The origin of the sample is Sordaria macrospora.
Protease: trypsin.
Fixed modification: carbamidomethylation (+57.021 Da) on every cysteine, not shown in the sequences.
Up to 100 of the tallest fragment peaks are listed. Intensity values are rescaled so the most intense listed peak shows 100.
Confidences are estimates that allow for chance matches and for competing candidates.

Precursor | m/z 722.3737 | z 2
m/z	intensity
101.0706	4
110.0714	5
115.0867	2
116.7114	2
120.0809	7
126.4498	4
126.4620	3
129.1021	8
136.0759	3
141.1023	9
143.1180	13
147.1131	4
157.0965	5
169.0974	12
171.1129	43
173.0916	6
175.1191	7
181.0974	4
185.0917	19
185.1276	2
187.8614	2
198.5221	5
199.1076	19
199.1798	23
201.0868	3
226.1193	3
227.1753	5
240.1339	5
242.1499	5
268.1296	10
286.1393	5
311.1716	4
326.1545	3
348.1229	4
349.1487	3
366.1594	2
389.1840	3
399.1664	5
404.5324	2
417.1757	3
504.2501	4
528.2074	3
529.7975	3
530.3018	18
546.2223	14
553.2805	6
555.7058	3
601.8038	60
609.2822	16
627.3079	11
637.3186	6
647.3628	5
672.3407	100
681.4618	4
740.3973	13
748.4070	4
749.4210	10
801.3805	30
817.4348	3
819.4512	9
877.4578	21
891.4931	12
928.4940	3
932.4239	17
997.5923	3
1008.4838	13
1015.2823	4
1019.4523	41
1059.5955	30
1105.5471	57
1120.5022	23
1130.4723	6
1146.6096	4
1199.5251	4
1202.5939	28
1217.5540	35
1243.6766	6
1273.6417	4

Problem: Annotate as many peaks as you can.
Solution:
110.0714 imm H
136.0759 imm Y
143.1180 a(2)
171.1129 b(2)
175.1191 y(1)
242.1499 b(3)
326.1545 internal PPM
366.1594 internal PMH
553.2805 y(9)(2+)
601.8038 y(10)(2+)
627.3079 y(5)
637.3186 y(11)(2+)
740.3973 y(6)
817.4348 b(8)
877.4578 y(7)
1008.4838 y(8)
1105.5471 y(9)
1202.5939 y(10)
1273.6417 y(11)

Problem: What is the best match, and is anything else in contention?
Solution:
* AVAPPMHLSTTYR 0.99